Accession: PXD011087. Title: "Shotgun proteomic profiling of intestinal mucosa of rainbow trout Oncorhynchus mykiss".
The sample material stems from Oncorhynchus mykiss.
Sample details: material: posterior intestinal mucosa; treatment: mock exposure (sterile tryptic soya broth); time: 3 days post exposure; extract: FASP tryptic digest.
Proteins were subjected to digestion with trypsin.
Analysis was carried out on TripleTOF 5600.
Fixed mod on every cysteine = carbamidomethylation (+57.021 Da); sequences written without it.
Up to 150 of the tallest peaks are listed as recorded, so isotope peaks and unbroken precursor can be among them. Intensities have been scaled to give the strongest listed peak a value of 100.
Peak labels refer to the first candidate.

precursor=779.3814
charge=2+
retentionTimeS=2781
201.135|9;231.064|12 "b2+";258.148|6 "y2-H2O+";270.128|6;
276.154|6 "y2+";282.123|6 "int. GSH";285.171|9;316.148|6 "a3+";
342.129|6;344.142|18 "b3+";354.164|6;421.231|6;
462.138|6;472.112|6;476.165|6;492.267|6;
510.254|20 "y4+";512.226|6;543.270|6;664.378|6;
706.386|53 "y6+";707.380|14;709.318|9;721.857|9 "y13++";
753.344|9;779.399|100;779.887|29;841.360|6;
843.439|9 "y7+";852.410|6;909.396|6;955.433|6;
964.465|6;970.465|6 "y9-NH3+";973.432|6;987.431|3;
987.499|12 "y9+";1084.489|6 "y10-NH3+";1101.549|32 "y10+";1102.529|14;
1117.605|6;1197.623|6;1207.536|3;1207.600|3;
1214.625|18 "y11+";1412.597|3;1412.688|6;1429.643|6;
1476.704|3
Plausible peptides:
- DDILNGSHPVSFEK, confident, 99%
Monoisotopic mass: 1556.7471 Da; Error: +0.7 ppm; Intensity explained: 40%; Backbone bonds with an ion: 9 of 13; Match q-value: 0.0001